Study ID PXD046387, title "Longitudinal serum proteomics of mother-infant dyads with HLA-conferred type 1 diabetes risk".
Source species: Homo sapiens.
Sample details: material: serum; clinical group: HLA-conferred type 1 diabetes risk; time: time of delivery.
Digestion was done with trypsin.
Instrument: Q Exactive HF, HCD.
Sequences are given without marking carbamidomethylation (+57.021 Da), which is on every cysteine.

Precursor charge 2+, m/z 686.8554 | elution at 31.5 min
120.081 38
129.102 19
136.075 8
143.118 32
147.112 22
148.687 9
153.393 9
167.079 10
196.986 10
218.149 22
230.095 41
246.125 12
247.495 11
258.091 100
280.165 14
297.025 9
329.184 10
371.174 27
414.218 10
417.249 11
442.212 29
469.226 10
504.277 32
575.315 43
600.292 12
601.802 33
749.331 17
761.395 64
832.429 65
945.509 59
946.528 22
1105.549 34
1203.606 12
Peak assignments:
147.112 y1+ +K
218.149 y2+ +A
417.249 y4+ +AQ
504.277 y5+ +S
575.315 y6+ +A
761.395 y7+ +W
832.429 y8+ +A
945.509 y9+ +L
1105.549 y10+ +C
601.802 y11++ +P
129.102 y1-H2O+
329.184 y3-NH3+
143.118 a2+
230.095 internal PC-CO
258.091 internal PC
371.174 internal LPC
442.212 internal PCLA
Hits:
1. GLPCLAWASAQAK, probability 0.99
Modified residues: only the fixed ones; Molecular formula: C61H97N17O17S; Precursor error: -0.5 ppm; Backbone bonds with an ion: 10 of 12; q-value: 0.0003; Protein's organism: Homo sapiens; Neutral mass: 1371.696 Da; Termini: one end was not made by the enzyme